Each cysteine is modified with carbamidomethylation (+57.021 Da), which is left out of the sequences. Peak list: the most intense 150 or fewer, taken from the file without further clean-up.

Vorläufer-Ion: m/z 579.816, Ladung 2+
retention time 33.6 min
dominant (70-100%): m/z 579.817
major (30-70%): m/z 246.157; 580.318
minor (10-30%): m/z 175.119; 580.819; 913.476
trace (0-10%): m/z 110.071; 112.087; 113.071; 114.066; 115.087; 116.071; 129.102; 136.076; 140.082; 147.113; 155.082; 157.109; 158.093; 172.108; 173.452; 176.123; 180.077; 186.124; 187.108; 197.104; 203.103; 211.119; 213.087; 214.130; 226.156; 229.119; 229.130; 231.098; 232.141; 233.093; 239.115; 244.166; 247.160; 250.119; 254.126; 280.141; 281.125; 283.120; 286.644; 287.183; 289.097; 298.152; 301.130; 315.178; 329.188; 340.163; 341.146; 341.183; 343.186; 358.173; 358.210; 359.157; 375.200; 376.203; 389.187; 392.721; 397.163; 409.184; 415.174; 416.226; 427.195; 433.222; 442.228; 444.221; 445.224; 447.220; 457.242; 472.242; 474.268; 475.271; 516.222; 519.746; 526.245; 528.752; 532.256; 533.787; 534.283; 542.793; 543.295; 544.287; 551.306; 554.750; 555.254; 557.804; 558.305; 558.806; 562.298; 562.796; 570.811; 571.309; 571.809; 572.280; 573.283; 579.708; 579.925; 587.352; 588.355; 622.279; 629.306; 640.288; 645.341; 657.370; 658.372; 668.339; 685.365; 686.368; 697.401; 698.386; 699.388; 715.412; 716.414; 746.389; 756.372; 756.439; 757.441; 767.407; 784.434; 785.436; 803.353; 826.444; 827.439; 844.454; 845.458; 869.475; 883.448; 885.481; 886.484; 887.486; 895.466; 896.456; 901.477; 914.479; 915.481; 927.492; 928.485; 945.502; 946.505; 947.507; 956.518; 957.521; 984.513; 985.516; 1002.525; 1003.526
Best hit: GRTEQIVEAR
ID confidence: 0.99
Modifications: none
Formula: C47H83N17O17
Calculated mass: 1157.6153 Da
Protein: Precorrin-3B C(17)-methyltransferase (cobJ, D5R9Z3)
What each peak is:
m/z 579.817: parent++
m/z 580.318: parent++ isotope
m/z 246.157: y2
m/z 913.476: b8
m/z 580.819: parent++ 2nd isotope
m/z 175.119: y1
m/z 885.481: a8
m/z 197.104: b2-NH3
m/z 945.502: y8
m/z 715.412: y6
m/z 685.365: b6
m/z 914.479: b8 isotope
m/z 587.352: y5
m/z 474.268: y4
m/z 572.280: b5
m/z 784.434: b7
m/z 844.454: y7
m/z 657.370: a6
m/z 444.221: b4
m/z 158.093: y1-NH3
m/z 229.130: y2-NH3
m/z 570.811: parent-H2O++
m/z 756.439: a7
m/z 214.130: b2
m/z 375.200: y3
m/z 886.484: a8 isotope
m/z 571.309: parent-H2O++ isotope
m/z 956.518: a9
m/z 946.505: y8 isotope
m/z 984.513: b9
m/z 542.793: y9-NH3++
m/z 247.160: y2 isotope
m/z 716.414: y6 isotope
m/z 698.386: y6-NH3
m/z 686.368: b6 isotope
m/z 359.157: internal TEQ
m/z 112.087: imm(R-NH3)
m/z 915.481: b8 2nd isotope
m/z 785.436: b7 isotope
m/z 358.210: y6++
m/z 845.458: y7 isotope
m/z 588.355: y5 isotope
m/z 231.098: internal TE
m/z 298.152: b3-NH3
m/z 555.254: b5-NH3
m/z 416.226: a4
m/z 668.339: b6-NH3
m/z 573.283: b5 isotope
m/z 457.242: b8++
m/z 757.441: a7 isotope
m/z 358.173: y3-NH3
m/z 658.372: a6 isotope
m/z 427.195: b4-NH3
m/z 697.401: y6-H2O
m/z 203.103: internal TE-CO
m/z 475.271: y4 isotope
m/z 571.809: parent-H2O++ 2nd isotope
m/z 543.295: y9-NH3++ isotope
m/z 927.492: y8-H2O
m/z 826.444: y7-H2O
m/z 957.521: a9 isotope
m/z 985.516: b9 isotope
m/z 392.721: b7++
m/z 887.486: a8 2nd isotope
m/z 286.644: b5++
m/z 315.178: b3
m/z 229.119: internal VE
m/z 287.183: a3
m/z 343.186: b6++
m/z 947.507: y8 2nd isotope
m/z 341.146: internal TEQ-H2O
m/z 767.407: b7-NH3
m/z 472.242: internal TEQI
m/z 699.388: y6-NH3 isotope
m/z 176.123: y1 isotope
m/z 213.087: internal TE-H2O
m/z 445.224: b4 isotope
m/z 551.306: y9++
m/z 896.456: b8-NH3
m/z 895.466: b8-H2O
m/z 157.109: y1-H2O
m/z 544.287: a5
m/z 376.203: y3 isotope

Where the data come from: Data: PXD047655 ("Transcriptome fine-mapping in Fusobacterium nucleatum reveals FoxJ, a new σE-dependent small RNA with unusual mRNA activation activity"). The sample was obtained from Fusobacterium nucleatum subsp. nucleatum ATCC 23726. Conditions of this sample: strain: ATCC 23726; material: cells; genome: NZ_CP028109.1. Protease for the digest: trypsin. Instrument = Orbitrap Fusion; fragmentation = HCD.